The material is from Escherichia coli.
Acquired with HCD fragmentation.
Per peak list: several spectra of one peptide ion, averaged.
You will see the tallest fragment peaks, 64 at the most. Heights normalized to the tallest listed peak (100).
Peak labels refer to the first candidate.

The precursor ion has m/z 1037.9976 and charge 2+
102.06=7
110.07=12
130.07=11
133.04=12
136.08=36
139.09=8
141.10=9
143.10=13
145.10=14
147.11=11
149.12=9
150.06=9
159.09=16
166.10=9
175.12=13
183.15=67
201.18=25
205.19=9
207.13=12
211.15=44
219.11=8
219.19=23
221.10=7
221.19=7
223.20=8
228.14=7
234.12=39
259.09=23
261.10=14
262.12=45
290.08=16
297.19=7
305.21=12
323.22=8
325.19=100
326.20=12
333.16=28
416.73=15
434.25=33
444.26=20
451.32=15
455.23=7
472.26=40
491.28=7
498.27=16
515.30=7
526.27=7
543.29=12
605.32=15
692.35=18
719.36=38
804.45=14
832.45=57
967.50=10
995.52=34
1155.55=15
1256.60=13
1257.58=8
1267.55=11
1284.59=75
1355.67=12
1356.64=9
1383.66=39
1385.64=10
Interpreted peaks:
150.06,y1
221.10,y2
692.35,y6
1356.64,y11
434.25,b1
491.28,b2
605.32,b3
719.36,b4
832.45,b5
995.52,b6
1155.55,b7
1284.59,b8
1383.66,b9
1267.55,b8-NH3
804.45,a5
1256.60,a8
1355.67,a9
325.19,internal-PIN
333.16,internal-NFA
472.26,internal-PINF
543.29,internal-PINFA
102.06,immonium E
133.04,immonium C(cam)
136.08,immonium Y
305.21,tag ion
326.20,internal-PIN 13C
Peptide candidates:
1. [+304.2054]-EGNNLYC[+57.0215]EVPINFAM | 99%
Modified residues: an iTRAQ 8-plex tag on the N-terminus and carbamidomethylation on C7 | Chemical formula: C84[13C]7H139N22[15N]O28S2 | Theoretical neutral mass: 2073.9807 Da | Share of listed intensity explained: 53% | Source protein: Chaperone protein DnaJ (dnaJ, P08622) | Location: 259-273 | Protein's organism: Escherichia coli | Order taken from the database: P10-F13